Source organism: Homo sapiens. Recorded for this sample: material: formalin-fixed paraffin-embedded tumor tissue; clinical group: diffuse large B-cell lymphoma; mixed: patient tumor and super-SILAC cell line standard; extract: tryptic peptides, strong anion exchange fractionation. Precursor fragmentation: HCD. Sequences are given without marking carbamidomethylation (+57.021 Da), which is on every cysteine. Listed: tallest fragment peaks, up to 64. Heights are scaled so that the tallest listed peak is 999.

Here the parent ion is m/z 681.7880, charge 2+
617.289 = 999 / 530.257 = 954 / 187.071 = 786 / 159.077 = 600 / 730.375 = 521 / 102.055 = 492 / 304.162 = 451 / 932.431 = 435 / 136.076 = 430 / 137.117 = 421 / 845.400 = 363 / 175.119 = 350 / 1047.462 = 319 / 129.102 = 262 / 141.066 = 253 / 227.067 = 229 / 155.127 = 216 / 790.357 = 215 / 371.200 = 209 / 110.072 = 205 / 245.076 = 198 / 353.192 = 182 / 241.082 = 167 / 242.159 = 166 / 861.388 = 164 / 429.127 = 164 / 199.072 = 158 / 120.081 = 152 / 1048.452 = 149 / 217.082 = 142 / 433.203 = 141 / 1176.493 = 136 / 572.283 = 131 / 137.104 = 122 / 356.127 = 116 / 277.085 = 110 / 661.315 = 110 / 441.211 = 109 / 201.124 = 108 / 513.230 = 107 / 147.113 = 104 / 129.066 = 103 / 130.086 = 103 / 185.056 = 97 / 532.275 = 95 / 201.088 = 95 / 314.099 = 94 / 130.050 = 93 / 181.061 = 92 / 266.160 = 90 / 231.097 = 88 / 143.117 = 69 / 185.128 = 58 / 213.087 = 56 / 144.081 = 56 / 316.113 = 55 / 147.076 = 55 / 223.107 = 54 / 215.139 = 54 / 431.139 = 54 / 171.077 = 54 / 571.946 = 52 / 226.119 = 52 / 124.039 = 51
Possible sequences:
1) GEEDSDLSPEER [firm, 99%]
Modifications: none | Chemical formula: C53H83N15O27 | Monoisotopic mass: 1361.5583 Da | Precursor mass error: +2.3 ppm | Share of listed intensity explained: 56% | Cleavages seen: 10 of 11 | Precursor neutral mass: 1361.561 Da | Residues whose order the peaks leave open: G1-E2
Annotation:
imm(E): 102.055
a2: 159.077
y1: 175.119
b2: 187.071
int. LS: 201.124
int. ED-CO: 217.082
int. ED-H2O: 227.067
int. ED: 245.076
y2: 304.162
b3: 316.113
b4: 431.139
y3: 433.203
y4-NH3: 513.230
y4: 530.257
y5: 617.289
y6: 730.375
y7: 845.400
y8: 932.431
y9: 1047.462
y10: 1176.493